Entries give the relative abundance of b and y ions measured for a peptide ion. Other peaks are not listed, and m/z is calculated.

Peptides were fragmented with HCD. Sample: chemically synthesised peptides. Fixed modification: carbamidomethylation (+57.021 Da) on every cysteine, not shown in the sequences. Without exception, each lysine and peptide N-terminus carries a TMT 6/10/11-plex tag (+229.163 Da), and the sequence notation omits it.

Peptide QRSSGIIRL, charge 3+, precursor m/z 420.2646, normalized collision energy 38
132.1019 = 900 = y1; 257.6686 = 4500 = b2^2; 288.2030 = 4600 = y2;
301.1846 = 1000 = b3^2; 344.7006 = 400 = b4^2; 358.2288 = 5000 = b1;
373.2113 = 4399 = b5^2; 401.2871 = 6899 = y3; 429.7534 = 10000 = b6^2;
451.2825 = 300 = y8^2; 486.2954 = 4500 = b7^2; 514.3712 = 2000 = y4;
571.3926 = 5098 = y5; 658.4246 = 3401 = y6; 745.4567 = 2800 = y7;
858.4995 = 1700 = b6

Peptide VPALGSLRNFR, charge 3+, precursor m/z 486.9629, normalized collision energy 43
175.1190 = 3501 = y1; 296.6693 = 100 = y4^2; 322.1874 = 900 = y2;
329.2386 = 10000 = b1; 353.2114 = 400 = y5^2; 396.7274 = 200 = y6^2;
425.2381 = 300 = y7^2; 426.2914 = 1100 = b2; 436.2303 = 1700 = y3;
481.7802 = 500 = y8^2; 497.3285 = 7798 = b3; 512.3292 = 400 = b8^2;
517.2987 = 700 = y9^2; 565.8251 = 8799 = y10^2; 569.3507 = 300 = b9^2;
610.4125 = 500 = b4; 642.8849 = 200 = b10^2; 667.4340 = 800 = b5;
754.4661 = 300 = b6; 792.4475 = 100 = y6; 849.4689 = 300 = y7;
962.5530 = 200 = y8; 1033.5901 = 100 = y9; 1130.6429 = 300 = y10

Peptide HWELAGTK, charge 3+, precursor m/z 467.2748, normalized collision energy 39
184.1182 = 300 = b1^2; 239.1653 = 200 = y2^2; 277.1579 = 3401 = b2^2;
341.6791 = 7002 = b3^2; 367.2291 = 10000 = b1; 376.2757 = 3899 = y1;
398.2212 = 1700 = b4^2; 424.2580 = 200 = y6^2; 433.7397 = 200 = b5^2;
477.3234 = 1801 = y2; 534.3448 = 7300 = y3; 553.3084 = 3000 = b2;
605.3820 = 4800 = y4; 682.3510 = 5298 = b3; 718.4661 = 900 = y5;
795.4351 = 500 = b4

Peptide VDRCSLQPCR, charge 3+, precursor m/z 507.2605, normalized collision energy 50
168.0784 = 200 = y2^2; 175.1190 = 10000 = y1; 300.6870 = 800 = b3^2;
329.2386 = 1300 = b1; 335.1496 = 900 = y2; 380.7023 = 400 = b4^2;
424.2183 = 1400 = b5^2; 432.2024 = 2800 = y3; 444.2656 = 2600 = b2;
560.2609 = 300 = y4; 600.3667 = 400 = b3; 673.3450 = 500 = y5;
760.3770 = 800 = y6; 920.4077 = 500 = y7

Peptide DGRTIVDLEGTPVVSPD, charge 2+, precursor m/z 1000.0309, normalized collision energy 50
134.0448 = 100 = y1; 231.0975 = 10000 = y2; 318.1296 = 800 = y3;
345.1971 = 2800 = b1; 402.2186 = 900 = b2; 550.3191 = 800 = b8^2;
558.3197 = 800 = b3; 614.8404 = 1300 = b9^2; 643.3511 = 2100 = b10^2;
659.3674 = 300 = b4; 772.4515 = 300 = b5; 871.5199 = 400 = b6;
986.5468 = 2100 = b7; 1228.6735 = 200 = b9; 1285.6949 = 200 = b10

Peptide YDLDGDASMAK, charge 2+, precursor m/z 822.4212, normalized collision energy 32
376.2757 = 5098 = y1; 393.2336 = 2300 = b1; 447.3128 = 2900 = y2;
508.2605 = 7002 = b2; 578.3533 = 1000 = y3; 621.3445 = 1400 = b3;
665.3854 = 1700 = y4; 736.3715 = 10000 = b4; 793.3929 = 600 = b5;
851.4494 = 700 = y6; 979.4570 = 900 = b7; 1023.4978 = 1899 = y8;
1066.4890 = 1200 = b8; 1136.5819 = 3101 = y9; 1197.5295 = 1200 = b9;
1251.6089 = 1899 = y10; 1268.5667 = 1100 = b10